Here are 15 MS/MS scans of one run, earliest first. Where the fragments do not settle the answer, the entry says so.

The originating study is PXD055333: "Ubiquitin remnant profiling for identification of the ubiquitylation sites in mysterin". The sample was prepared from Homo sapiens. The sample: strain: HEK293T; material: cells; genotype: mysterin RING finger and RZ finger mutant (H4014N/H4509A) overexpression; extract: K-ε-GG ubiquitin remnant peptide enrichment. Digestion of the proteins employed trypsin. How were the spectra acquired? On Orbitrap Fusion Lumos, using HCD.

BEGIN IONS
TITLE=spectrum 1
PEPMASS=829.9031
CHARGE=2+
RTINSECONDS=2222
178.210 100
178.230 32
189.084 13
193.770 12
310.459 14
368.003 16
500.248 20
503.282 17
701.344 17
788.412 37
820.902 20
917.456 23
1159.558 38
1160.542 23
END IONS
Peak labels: y10 = 1159.558, y7 = 788.412, y8 = 917.456, b3 = 500.248, prec-H2O^2 = 820.902, y4 = 503.282, y11^2 = 701.344
Potential peptides:
1. EQK(+114.04)NQEADVQEVK (good)
Formula: C67H111N21O28; Theoretical neutral mass: 1657.7907 Da; Explained intensity: 45%

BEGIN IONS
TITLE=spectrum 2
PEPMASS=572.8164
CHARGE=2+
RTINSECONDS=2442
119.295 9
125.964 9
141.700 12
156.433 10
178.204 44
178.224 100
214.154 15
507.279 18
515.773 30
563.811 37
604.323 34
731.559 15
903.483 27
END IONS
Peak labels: prec-H2O^2 = 563.811, y5 = 604.323, y7 = 903.483, a2 = 214.154
Potential peptides:
1. QIGK(+114.04)MLNAR (good)
Formula: C47H85N17O14S; Theoretical neutral mass: 1143.6183 Da; Explained intensity: 32%

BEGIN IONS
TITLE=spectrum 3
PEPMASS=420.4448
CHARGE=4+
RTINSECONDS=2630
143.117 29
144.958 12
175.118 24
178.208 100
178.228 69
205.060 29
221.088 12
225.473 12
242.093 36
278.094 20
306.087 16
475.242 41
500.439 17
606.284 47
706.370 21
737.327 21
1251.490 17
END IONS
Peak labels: y4 = 606.284, y3 = 475.242, y1 = 175.118, y5 = 737.327
Potential peptides:
1. NK(+114.04)DHYGIMMYHR (good)
Formula: C72H107N23O20S2; Theoretical neutral mass: 1677.7504 Da; Explained intensity: 25%

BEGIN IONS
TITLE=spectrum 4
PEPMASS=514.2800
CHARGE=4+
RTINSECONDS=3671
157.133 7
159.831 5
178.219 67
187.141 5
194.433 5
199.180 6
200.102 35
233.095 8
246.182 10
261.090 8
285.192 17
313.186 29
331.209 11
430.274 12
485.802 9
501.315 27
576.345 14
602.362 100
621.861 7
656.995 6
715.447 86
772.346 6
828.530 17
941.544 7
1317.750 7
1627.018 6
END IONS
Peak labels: y10^2 = 576.345, y2 = 246.182, a2 = 233.095, b2 = 261.090, y8 = 941.544
Potential peptides:
1. MEIATK(+114.04)DPLNPIKQDVK (fair)
2. MEIATKDPLNPIK(+114.04)QDVK (speculative)
The doubt is over which residue is modified.

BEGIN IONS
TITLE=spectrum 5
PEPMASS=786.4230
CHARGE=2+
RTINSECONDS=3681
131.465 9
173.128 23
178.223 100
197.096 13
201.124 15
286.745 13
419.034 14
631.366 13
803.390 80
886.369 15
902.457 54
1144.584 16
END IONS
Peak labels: y7 = 803.390, y8 = 902.457, a2 = 173.128, y9 = 1144.584, b2 = 201.124
Potential peptides:
1. TVLNK(+114.04)VGDEIVDR (good)
Formula: C66H114N20O24; Theoretical neutral mass: 1570.8315 Da; Explained intensity: 51%

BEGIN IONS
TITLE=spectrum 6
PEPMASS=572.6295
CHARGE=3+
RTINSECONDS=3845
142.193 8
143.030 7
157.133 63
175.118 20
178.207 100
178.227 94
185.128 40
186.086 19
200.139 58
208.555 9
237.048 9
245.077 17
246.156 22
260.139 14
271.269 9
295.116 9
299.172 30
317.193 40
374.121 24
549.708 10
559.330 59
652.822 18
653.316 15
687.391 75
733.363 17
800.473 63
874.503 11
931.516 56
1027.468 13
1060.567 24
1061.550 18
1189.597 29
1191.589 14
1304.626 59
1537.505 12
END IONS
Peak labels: y5 = 687.391, y6 = 800.473, a2 = 157.133, y4 = 559.330, y10 = 1304.626, y7 = 931.516, b2 = 185.128, y3 = 317.193, b3 = 299.172, y9 = 1189.597, int DEE = 374.121, y2 = 246.156, y1 = 175.118, int AN = 186.086, y10^2 = 652.822, int DE = 245.077
Potential peptides:
1. LANIDEEMLQK(+114.04)AAR (firm)
Formula: C71H122N22O25S; Theoretical neutral mass: 1714.8672 Da; Explained intensity: 59%

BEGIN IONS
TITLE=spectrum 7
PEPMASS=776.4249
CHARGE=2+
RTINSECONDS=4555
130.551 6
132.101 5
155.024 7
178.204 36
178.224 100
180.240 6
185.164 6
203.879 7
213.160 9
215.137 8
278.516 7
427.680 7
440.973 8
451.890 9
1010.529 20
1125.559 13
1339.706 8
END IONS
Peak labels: y7 = 1010.529, y8 = 1125.559, b2 = 213.160, y10 = 1339.706, a2 = 185.164
Potential peptides:
1. VLTIDPTEFK(+114.04)FK (fair)
2. VLTIDPTEFKFK(+114.04) (speculative)
The doubt is over which residue is modified.

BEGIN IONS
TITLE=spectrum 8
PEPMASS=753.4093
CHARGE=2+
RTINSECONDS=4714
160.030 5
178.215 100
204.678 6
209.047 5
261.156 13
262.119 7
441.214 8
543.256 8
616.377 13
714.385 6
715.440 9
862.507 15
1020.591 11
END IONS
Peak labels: y6 = 862.507, y4 = 616.377, y2 = 261.156, y8 = 1020.591, y5 = 715.440, b5 = 543.256
Potential peptides:
1. (-17.03)-QIFNGTFVK(+114.04)LNK (good)
Formula: C70H108N18O19; Theoretical neutral mass: 1504.8038 Da; Explained intensity: 33%

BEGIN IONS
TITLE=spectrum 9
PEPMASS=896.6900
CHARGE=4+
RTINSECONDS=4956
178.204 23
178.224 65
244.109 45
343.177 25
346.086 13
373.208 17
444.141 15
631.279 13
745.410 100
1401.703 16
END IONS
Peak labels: y7 = 745.410, b2 = 244.109, b3 = 343.177, y7^2 = 373.208, y13 = 1401.703
Potential peptides:
1. GWVLGPNNYYSFASQQQK(+114.04)PEDTTIPSTELAK (tentative)

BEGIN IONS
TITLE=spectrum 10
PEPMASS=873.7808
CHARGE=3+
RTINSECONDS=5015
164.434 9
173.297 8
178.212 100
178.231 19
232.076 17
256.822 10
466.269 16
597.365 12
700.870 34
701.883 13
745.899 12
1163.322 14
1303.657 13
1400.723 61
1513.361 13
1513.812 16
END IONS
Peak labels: y12 = 1400.723, y12^2 = 700.870, b2 = 232.076, y13 = 1513.812, y11 = 1303.657
Potential peptides:
1. AC(+57.02)LDYPVTSVLPPASLC(+57.02)K(+114.04)LSSAR (tentative)

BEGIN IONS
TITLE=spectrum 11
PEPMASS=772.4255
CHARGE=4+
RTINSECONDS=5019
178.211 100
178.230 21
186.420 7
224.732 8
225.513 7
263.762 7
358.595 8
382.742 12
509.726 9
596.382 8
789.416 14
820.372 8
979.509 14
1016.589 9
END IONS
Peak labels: y14^2 = 789.416, y18^2 = 979.509, b7-H2O^2 = 382.742, b9 = 1016.589, b5 = 596.382
Potential peptides:
1. RVLVQVSYAIGVSHPLSISIFHYGTSQK (tentative)

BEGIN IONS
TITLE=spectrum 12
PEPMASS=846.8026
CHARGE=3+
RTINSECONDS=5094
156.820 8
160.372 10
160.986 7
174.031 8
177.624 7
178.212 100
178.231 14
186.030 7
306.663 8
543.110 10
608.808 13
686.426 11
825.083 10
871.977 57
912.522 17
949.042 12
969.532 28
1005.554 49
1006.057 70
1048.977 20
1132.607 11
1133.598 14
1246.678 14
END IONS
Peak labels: y18^2 13C = 1006.057, y15^2 = 871.977, y18^2 = 1005.554, y9 = 969.532, y8 = 912.522, y10 = 1132.607, y6 = 686.426
Potential peptides:
1. LSLSQPGLPGTK(+114.04)LYGPEGLELVR (good)
Formula: C114H188N30O35; Theoretical neutral mass: 2537.3853 Da; Explained intensity: 48%

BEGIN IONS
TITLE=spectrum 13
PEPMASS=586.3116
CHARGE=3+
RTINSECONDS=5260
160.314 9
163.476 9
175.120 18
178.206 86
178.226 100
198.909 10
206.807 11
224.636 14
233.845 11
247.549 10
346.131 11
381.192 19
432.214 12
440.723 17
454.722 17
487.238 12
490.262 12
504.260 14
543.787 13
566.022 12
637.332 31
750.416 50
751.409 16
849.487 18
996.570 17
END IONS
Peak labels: y6 = 750.416, y5 = 637.332, b6^2 = 381.192, y7 = 849.487, y1 = 175.120, b7^2 = 454.722, b8^2 = 504.260, y8-NH3^2 = 490.262
Potential peptides:
1. KSNFFHFVLALYDR (good)
Formula: C85H121N21O20; Theoretical neutral mass: 1755.9097 Da; Explained intensity: 32%

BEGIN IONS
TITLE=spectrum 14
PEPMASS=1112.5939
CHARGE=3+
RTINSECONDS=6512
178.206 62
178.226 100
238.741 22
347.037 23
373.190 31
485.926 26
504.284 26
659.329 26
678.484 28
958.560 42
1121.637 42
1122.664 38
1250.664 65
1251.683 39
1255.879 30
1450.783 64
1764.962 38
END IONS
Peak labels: y10 = 1250.664, y12 = 1450.783, y8 = 958.560, y9 = 1121.637, y14 = 1764.962, b5 = 504.284
Potential peptides:
1. TLAAFGK(+114.04)SPEIAASLWQSLEYTQILQTVR (tentative)

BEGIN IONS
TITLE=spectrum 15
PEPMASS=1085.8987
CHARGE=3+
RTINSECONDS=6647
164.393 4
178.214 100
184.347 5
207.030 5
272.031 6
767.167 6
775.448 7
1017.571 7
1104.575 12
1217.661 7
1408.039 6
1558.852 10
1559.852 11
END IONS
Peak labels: y9 = 1104.575, y13 13C = 1559.852, y13 = 1558.852, y8 = 1017.571, y10 = 1217.661
Potential peptides:
1. LLGELDVGDSEENVQVLDLLSELK(+114.04)DVTAK (tentative)